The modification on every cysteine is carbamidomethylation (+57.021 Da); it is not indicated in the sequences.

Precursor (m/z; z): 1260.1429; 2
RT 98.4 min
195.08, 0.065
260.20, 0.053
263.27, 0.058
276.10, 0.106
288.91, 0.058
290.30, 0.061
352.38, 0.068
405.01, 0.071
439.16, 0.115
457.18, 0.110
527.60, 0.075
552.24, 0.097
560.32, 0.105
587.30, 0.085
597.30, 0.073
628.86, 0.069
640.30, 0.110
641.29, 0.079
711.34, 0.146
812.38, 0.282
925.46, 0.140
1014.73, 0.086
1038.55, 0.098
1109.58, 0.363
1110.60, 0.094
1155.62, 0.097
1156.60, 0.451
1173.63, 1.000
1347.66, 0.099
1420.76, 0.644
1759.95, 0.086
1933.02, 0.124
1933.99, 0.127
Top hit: QM(ox)PTIAANQQPTIAIITANYSEK - 0.90
Chemical formula: C109H179N29O37S; Calculated mass: 2518.2737 Da; Intensity explained: 42%; Bonds covered: 9 of 22; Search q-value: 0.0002; Precursor neutral mass: 2518.271 Da
Ion assignments: [(640.30, "y5"), (711.34, "y6"), (812.38, "y7"), (925.46, "y8"), (1038.55, "y9"), (1109.58, "y10"), (1420.76, "y13"), (1933.02, "y18"), (276.10, "b2"), (457.18, "b4-NH3"), (641.29, "b6-NH3")]

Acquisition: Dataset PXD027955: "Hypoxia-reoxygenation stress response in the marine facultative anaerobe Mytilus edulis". This one is from Mytilus edulis. Peptides were produced with trypsin as the protease. These spectra were measured on Q Exactive.